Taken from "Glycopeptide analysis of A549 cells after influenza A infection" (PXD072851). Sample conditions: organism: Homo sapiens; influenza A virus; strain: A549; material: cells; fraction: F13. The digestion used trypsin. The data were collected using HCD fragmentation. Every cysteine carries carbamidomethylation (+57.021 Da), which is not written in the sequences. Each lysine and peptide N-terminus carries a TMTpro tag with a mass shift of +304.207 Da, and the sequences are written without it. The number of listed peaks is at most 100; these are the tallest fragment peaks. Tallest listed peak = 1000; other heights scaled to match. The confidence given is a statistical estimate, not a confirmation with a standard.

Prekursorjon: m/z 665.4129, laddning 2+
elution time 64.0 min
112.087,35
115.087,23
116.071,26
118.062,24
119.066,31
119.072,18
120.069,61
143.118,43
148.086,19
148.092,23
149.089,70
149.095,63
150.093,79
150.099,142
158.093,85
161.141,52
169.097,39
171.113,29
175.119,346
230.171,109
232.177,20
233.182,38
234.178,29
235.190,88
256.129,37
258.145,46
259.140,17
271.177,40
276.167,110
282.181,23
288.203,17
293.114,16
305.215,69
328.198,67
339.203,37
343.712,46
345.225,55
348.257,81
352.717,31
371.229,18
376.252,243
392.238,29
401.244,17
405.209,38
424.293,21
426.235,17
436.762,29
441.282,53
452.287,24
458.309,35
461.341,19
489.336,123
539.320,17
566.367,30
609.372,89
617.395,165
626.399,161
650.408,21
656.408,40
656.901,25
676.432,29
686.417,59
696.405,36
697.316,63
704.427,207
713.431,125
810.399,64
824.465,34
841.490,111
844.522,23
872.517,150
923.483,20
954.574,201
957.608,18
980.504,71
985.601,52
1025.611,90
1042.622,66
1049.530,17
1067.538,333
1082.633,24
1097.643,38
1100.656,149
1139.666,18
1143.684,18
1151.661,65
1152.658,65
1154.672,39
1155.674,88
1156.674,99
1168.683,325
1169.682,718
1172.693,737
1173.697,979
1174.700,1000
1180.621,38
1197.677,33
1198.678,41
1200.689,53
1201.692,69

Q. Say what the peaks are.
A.
- y1 +R, 175.119
- y2 +L, 288.203
- y3 +G, 345.225
- y4 +L, 458.309
- y6 +PA, 626.399
- y7 +S, 713.431
- y8 +Q, 841.490
- y9 +L, 954.574
- b1 +A, 376.252
- b2 +L, 489.336
- b3 +Q, 617.395
- b4 +S, 704.427
- b6 +PA, 872.517
- b7 +L, 985.601
- b8 +G, 1042.622
- y1-NH3, 158.093
- y2-NH3, 271.177
- y3-NH3, 328.198
- y4-NH3, 441.282
- y6-NH3, 609.372
- y7-NH3, 696.405
- y8-NH3, 824.465
- b4-H2O, 686.417
- a1, 348.257
- a2, 461.341
- a4, 676.432
- a6, 844.522
- a7, 957.608
- parent-H2O²⁺, 656.408
- parent-NH3²⁺, 656.901
- internal SPA, 256.129
- internal PAL, 282.181
- internal PALG, 339.203
- internal LQSP, 426.235
- internal PALGL, 452.287
- R-NH3 immonium, 112.087
- whole tag, 305.215

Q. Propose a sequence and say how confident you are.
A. ALQSPALGLR, probability 0.99

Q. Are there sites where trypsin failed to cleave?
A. Zero missed sites.

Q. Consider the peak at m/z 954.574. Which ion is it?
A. m/z 954.574 is y9: the last 9 residues (LQSPALGLR), charge 1+.

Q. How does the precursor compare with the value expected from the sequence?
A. Theoretical m/z = 665.4123, thus error = +0.9 ppm.

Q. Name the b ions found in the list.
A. b1, b2, b3, b4, b6, b7 and b8.